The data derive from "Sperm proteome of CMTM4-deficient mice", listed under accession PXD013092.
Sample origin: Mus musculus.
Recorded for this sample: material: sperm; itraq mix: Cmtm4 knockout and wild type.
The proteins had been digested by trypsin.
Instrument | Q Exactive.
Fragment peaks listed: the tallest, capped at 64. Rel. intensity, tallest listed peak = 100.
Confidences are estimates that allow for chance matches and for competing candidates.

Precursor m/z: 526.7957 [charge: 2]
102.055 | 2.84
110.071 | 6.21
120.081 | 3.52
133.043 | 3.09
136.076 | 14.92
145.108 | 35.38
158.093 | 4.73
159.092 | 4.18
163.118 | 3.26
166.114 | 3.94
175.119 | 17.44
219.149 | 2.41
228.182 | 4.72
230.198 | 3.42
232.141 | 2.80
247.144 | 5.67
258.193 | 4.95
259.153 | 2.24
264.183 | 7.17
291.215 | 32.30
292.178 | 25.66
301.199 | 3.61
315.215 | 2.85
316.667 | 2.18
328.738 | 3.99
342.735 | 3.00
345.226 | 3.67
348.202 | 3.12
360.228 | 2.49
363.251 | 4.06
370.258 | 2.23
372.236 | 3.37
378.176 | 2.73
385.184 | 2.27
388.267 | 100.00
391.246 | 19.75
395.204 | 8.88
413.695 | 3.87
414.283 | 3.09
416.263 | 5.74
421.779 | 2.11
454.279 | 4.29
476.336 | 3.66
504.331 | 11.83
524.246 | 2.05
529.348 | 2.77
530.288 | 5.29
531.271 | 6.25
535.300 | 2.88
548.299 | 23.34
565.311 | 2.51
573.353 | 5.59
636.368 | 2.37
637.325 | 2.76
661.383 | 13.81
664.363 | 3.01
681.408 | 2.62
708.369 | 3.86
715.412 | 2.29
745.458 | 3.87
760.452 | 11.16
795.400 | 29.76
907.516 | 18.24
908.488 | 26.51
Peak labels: 102.055 [imm. E], 136.076 [imm. Y], 145.108 [intact tag], 158.093 [y1-NH3], 175.119 [y1], 230.198 [a1], 258.193 [b1], 345.226 [b2], 378.176 [y3-NH3], 388.267 [a3], 395.204 [y3], 416.263 [b3], 524.246 [y4], 529.348 [b4], 637.325 [y5], 708.369 [y6], 715.412 [b6], 795.400 [y7]
Possible peptides:
* [+144.1021]-ISALEGYR (prob. 99%)
Theoretical neutral mass: 1051.5784 Da
Precursor error: -1.5 ppm
Backbone bonds with an ion: 7 of 7
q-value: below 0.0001
Source protein: Asparagine--tRNA ligase, cytoplasmic (Nars1, Q8BP47)
Species: Mus musculus
Stretches of unproven order: none